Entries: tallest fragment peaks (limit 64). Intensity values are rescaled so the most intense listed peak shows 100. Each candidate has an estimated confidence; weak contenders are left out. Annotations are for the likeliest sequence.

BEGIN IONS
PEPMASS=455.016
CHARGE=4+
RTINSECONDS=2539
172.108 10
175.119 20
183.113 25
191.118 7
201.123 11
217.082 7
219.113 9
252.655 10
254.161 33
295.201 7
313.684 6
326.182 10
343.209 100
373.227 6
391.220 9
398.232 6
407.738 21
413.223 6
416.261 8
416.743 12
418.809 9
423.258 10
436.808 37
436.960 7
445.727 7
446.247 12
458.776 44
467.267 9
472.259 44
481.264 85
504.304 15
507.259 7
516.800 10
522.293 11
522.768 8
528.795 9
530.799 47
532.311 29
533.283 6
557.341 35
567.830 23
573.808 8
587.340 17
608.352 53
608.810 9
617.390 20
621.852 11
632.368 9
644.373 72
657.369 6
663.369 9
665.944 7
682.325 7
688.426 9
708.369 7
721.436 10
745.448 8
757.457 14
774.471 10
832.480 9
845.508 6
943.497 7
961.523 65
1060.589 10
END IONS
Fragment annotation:
  175.119 y1 +R
  343.209 y3 +PA
  172.108 y3++
  557.341 y5 +TI
  644.373 y6 +S
  757.457 y7 +L
  657.369 y13++
  254.161 b2 +RP
  391.220 b3 +H
  504.304 b4 +L
  252.655 b4++
  617.390 b5 +I
  688.426 b6 +A
  745.448 b7 +G
  373.227 b7++
  832.480 b8 +S
  416.743 b8++
  961.523 b9 +E
  481.264 b9++
  1060.589 b10 +V
  530.799 b10++
  587.340 b11++ +L
  326.182 y3-NH3
  313.684 y6-H2O++
  407.738 b8-H2O++
  472.259 b9-H2O++
  621.852 b12-H2O++
  183.113 int(LS-H2O)
  201.123 int(LS)
  217.082 int(SE)
Top candidate: RPHLIAGSEVLSTIPAR [0.99]
Mods: none
Matched intensity: 64%
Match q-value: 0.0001
Protein's organism: Toxoplasma gondii
Precursor neutral mass: 1816.035 Da
Residues the ladder does not order: R1-P2, T13-I14, P15-A16

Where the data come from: Sampled organism(s): Toxoplasma gondii ME49. Proximity-labelling proteomics in Toxoplasma gondii to map protein neighbourhoods of the inner conoid. CF5-TurboID samples were compared with cytosolic TurboID controls, and N- and C-terminal ICAT TurboID fusions were compared with matching controls, with two to three biological replicates each. Conditions of this sample: extract: streptavidin enrichment of biotinylated proteins, in-gel tryptic digest. Protein digestion was performed with trypsin.